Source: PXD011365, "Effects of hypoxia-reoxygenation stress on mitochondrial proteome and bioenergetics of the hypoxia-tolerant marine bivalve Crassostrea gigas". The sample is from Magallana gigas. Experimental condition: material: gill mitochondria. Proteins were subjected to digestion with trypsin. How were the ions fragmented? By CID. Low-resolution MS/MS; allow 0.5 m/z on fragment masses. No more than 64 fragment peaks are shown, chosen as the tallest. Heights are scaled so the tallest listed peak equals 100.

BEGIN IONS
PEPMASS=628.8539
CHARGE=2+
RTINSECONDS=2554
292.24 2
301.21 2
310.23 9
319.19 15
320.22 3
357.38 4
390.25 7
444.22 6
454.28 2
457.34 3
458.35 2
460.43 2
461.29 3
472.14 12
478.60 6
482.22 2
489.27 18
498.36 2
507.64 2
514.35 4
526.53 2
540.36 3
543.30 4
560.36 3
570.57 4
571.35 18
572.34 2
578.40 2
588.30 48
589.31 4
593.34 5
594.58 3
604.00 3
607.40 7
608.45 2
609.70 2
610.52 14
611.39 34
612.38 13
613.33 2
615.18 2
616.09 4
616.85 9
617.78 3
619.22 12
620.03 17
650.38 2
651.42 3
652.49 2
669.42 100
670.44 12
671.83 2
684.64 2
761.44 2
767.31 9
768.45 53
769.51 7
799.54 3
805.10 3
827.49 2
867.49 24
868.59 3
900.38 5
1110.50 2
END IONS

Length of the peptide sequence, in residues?
Length: 12 residues.

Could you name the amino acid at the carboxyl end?
K (lysine).

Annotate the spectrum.
  357.38 y3+
  572.34 y5+
  669.42 y6+
  768.45 y7+
  867.49 y8+
  390.25 b4+
  489.27 b5+
  588.30 b6+
  799.54 b8+
  900.38 b9+
  1110.50 b11+
  651.42 y6-H2O+
  472.14 b5-NH3+
  571.35 b6-NH3+
  461.29 a5+
  560.36 a6+
  620.03 parent-H2O++
  589.31 b6+ 13C
  670.44 y6+ 13C
  769.51 y7+ 13C
  868.59 y8+ 13C

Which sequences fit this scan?
#1 FGGQVVPNTPLK (99%)

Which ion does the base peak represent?
That peak, m/z 669.42, is y6+: the last 6 residues (PNTPLK), charge 1+.

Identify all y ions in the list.
y3, y5, y6, y7 and y8.